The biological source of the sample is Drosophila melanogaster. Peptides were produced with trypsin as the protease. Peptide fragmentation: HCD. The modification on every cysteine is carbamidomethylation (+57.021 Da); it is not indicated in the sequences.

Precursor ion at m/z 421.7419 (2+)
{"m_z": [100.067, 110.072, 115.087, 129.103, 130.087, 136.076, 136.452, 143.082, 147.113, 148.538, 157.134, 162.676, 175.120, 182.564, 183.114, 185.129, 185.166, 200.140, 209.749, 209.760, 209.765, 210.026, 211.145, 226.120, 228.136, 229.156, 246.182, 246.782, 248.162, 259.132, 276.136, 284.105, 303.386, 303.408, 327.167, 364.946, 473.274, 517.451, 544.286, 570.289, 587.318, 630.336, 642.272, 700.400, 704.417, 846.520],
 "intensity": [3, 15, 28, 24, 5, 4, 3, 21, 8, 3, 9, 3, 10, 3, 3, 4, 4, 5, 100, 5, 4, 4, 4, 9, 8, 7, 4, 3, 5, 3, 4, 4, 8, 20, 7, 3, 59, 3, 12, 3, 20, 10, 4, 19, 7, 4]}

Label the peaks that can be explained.
147.113 is y1 +K, 248.162 is y2 +T, 473.274 is y4 +PQ, 587.318 is y5 +N, 700.400 is y6 +L, 143.082 is b2 +AA, 129.103 is y1-H2O, 130.087 is y1-NH3, 228.136 is y4-H2O++, 570.289 is y5-NH3, 115.087 is a2, 327.167 is int PQT

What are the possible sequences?
AALNPQTK
Certainty: 99%

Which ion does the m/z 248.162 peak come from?
m/z 248.162, ion y2, the last 2 residues (TK), charge 1+.

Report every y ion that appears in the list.
y1, y2, y4, y5 and y6.

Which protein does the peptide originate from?
GH07914p (BG:DS00941.11, Q961T9), residues 64 to 71.

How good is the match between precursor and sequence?
With a calculated m/z of 421.7402, the error comes to +4.1 ppm.